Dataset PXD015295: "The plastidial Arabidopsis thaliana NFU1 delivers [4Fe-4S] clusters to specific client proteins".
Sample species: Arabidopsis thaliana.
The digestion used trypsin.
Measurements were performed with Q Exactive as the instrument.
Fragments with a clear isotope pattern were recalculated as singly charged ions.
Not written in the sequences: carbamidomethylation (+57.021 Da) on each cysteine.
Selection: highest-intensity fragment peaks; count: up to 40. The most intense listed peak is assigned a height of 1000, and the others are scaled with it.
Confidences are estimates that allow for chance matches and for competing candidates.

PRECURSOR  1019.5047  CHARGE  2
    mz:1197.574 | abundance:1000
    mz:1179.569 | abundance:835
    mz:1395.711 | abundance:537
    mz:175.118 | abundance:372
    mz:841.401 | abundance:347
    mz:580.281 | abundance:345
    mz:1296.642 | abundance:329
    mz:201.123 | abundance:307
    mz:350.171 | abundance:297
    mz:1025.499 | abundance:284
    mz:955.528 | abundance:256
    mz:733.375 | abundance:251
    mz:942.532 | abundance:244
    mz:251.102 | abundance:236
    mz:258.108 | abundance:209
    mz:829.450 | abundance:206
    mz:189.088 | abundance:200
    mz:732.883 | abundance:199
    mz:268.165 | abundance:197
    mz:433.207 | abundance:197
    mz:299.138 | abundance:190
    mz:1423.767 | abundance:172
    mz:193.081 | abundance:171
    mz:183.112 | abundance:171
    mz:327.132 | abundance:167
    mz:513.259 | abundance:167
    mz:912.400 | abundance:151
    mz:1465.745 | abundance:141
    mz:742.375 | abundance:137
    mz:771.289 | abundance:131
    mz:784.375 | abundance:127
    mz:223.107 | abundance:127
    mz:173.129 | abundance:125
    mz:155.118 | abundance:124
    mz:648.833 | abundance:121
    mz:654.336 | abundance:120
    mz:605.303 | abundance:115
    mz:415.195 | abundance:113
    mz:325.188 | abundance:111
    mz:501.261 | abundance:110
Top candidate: YYGGKLDDITAVVSYVTSS
Assignment confidence: high
Mods: none; Molecular formula: C92H140N20O32; Calculated mass: 2036.9943 Da; Error: +0.3 ppm; Matched intensity: 64%; Cleavages seen: 7 of 18; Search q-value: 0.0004; Precursor neutral mass: 2036.995 Da
Identified fragments: 193.081 = y2, 742.375 = y7, 327.132 = b2, 912.400 = b8, 1025.499 = b9, 513.259 = b9²⁺, 1197.574 = b11, 1296.642 = b12, 648.833 = b12²⁺, 1395.711 = b13, 1179.569 = b11-H2O, 1465.745 = b14-NH3, 732.883 = b14-H2O²⁺, 733.375 = b14-NH3²⁺, 299.138 = a2, 173.129 = int. VT-CO, 183.112 = int. VT-H2O, 189.088 = int. TS, 201.123 = int. VT, 223.107 = int. SY-CO, 251.102 = int. SY, 350.171 = int. VSY